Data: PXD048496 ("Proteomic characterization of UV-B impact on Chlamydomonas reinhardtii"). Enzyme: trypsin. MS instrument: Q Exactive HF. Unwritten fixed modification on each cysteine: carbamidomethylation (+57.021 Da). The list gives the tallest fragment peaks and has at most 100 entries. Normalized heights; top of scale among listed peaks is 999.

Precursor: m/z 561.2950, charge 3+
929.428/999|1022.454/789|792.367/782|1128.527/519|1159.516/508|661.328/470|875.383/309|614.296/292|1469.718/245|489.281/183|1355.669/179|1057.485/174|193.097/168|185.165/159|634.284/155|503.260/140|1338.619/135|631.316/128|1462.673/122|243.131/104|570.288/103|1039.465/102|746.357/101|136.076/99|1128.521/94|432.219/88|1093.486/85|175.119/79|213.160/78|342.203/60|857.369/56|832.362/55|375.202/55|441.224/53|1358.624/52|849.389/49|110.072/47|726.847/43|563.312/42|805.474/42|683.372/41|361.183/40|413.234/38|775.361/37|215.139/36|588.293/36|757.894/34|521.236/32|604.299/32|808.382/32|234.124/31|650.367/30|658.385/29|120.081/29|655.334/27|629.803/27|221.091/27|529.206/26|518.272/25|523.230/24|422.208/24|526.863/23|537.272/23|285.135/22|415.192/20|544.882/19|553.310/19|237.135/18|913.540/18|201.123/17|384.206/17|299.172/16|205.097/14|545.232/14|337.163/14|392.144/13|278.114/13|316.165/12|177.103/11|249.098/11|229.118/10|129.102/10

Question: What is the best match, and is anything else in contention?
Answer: {"LVLEVAQHMGDNTVR": 0.99}

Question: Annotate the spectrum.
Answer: imm H (110.072); y1 (175.119); a2 (185.165); internal TV (201.123); b2 (213.160); internal EV (229.118); internal VAQ (299.172); internal AQH (337.163); internal VLE (342.203); y4 (489.281); b11-H2O^2 (588.293); y5 (604.299); y11^2 (614.296); y6 (661.328); y13-NH3^2 (726.847); y7 (792.367); y8 (929.428); y9-H2O (1039.465); y9 (1057.485); y10 (1128.521); y12-H2O (1338.619); y13 (1469.718)
Probably co-isolated: GYGFVHFEDQAAADR [z=3] - b2 (221.091); b3 (278.114); y3 (361.183); y4 (432.219); y5 (503.260); y6 (631.316); b7 (808.382); y8 (875.383); y9 (1022.454); y10 (1159.516); y13 (1462.673)